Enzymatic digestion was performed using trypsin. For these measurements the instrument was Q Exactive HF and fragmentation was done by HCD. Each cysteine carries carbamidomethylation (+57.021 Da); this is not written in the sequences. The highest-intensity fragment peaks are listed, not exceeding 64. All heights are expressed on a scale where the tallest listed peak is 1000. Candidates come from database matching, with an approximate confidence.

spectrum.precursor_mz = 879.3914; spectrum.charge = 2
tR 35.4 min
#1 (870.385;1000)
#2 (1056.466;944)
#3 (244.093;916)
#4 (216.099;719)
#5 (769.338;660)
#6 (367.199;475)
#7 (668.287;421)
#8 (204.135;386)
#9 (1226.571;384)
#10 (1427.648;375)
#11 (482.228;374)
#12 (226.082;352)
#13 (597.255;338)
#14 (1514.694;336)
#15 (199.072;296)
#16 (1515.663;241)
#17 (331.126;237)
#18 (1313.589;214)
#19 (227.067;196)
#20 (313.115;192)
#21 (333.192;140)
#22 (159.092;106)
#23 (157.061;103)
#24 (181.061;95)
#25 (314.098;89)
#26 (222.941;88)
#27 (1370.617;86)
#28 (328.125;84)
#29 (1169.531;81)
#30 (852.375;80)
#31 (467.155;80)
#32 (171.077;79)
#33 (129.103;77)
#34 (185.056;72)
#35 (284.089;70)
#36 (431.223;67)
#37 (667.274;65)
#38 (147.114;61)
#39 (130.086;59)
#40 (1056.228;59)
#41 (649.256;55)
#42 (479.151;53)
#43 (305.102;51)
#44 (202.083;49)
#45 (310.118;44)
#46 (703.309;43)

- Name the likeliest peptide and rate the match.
  NESGGSGLWTTADDYGK [secure]

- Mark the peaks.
  129.10 y1-H2O, 130.09 y1-NH3, 147.11 y1, 159.09 immonium W, 202.08 int(SGG), 204.14 y2, 216.10 a2, 226.08 b2-H2O, 227.07 b2-NH3, 244.09 b2, 313.12 b3-H2O, 314.10 b3-NH3, 331.13 b3, 367.20 y3, 482.23 y4, 597.26 y5, 668.29 y6, 769.34 y7, 852.38 y8-H2O, 870.39 y8, 1056.47 y9, 1226.57 y11, 1313.59 y12, 1370.62 y13, 1427.65 y14, 1514.69 y15

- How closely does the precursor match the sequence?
  With a calculated m/z of 879.3843, the error comes to +8.1 ppm.

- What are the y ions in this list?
  y1, y2, y3, y4, y5, y6, y7, y8, y9, y11, y12, y13, y14 and y15.